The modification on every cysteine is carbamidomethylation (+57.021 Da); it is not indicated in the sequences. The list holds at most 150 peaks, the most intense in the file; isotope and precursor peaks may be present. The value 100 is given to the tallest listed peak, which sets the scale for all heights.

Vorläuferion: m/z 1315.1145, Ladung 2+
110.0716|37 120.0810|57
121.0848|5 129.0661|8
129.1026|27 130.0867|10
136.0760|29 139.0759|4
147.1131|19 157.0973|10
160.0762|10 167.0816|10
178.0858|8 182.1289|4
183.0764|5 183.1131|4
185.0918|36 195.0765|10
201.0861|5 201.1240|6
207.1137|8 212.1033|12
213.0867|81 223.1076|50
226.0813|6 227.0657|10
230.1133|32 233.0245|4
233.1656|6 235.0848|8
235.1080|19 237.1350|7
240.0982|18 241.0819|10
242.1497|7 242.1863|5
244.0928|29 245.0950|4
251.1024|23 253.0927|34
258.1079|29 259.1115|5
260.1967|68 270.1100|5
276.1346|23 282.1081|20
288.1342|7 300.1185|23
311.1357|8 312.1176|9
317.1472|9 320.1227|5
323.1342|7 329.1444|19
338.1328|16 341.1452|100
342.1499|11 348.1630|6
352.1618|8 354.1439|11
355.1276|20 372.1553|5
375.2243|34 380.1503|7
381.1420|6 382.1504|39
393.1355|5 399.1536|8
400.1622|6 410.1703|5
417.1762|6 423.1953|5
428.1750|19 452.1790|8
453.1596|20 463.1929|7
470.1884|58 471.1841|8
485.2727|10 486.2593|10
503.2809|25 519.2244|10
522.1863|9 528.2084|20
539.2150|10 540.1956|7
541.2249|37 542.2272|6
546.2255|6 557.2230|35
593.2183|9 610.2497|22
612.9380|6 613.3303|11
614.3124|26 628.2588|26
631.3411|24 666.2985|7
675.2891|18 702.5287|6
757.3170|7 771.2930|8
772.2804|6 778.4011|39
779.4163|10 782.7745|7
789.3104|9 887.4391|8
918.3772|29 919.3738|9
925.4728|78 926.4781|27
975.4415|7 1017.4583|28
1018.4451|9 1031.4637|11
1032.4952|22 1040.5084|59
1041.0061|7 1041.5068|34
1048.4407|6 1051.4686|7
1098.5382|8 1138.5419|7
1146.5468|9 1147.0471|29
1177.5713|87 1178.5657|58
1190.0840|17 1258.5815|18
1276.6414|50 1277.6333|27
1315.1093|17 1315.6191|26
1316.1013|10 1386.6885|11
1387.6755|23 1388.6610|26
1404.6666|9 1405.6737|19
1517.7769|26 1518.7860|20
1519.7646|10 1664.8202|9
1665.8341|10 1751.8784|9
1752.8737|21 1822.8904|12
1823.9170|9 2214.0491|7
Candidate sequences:
1) SYSPDQEASFLQVHDFFQQDLK (confident, 99%)
Mods: none
Share of listed intensity explained: 69%
Bonds covered: 17 of 21
Protein's organism: Homo sapiens
Precursor neutral mass: 2628.214 Da
Interpreted peaks:
110.0716 → imm(H)
120.0810 → imm(F)
121.0848 → imm(F) 13C
129.1026 → y1-H2O
130.0867 → y1-NH3
136.0760 → imm(Y)
147.1131 → y1
157.0973 → int. SP-CO
167.0816 → int. SP-H2O
183.0764 → int. EA-H2O
185.0918 → int. SP
201.0861 → int. EA
207.1137 → int. SF-CO
213.0867 → int. PD
223.1076 → a2
230.1133 → int. QE-CO
235.1080 → int. SF
237.1350 → int. VH
240.0982 → int. QE-H2O
242.1497 → int. LQ
242.1863 → y2-H2O
244.0928 → int. DQ
245.0950 → int. DQ 13C
251.1024 → b2
253.0927 → int. HD
258.1079 → int. QE
259.1115 → int. QE 13C
260.1967 → y2
276.1346 → int. FQ
282.1081 → int. SPD-H2O
300.1185 → int. SPD
311.1357 → int. QEA-H2O
320.1227 → b3-H2O
329.1444 → int. QEA
338.1328 → b3
341.1452 → int. PDQ
342.1499 → int. PDQ 13C
352.1618 → int. VHD
375.2243 → y3
400.1622 → int. HDF
410.1703 → int. DFF
417.1762 → b4-H2O
428.1750 → int. SPDQ
470.1884 → int. PDQE
485.2727 → y4-H2O
486.2593 → y4-NH3
503.2809 → y4
541.2249 → int. PDQEA
542.2272 → int. PDQEA 13C
613.3303 → y5-H2O
614.3124 → y5-NH3
628.2588 → int. PDQEAS
631.3411 → y5
778.4011 → y6
789.3104 → b7-H2O
925.4728 → y7
926.4781 → y7 13C
1040.5084 → y8
1041.5068 → y8 13C
1146.5468 → y19²⁺
1177.5713 → y9
1178.5657 → y9 13C
1190.0840 → y20²⁺
1276.6414 → y10
1315.1093 → precursor²⁺
1315.6191 → precursor²⁺ 13C
1386.6885 → y11-H2O
1387.6755 → y11-NH3
1404.6666 → y11
1517.7769 → y12
1518.7860 → y12 13C
1664.8202 → y13
1665.8341 → y13 13C
1751.8784 → y14
1822.8904 → y15

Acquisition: The biological material was derived from Homo sapiens. Fragmented by HCD.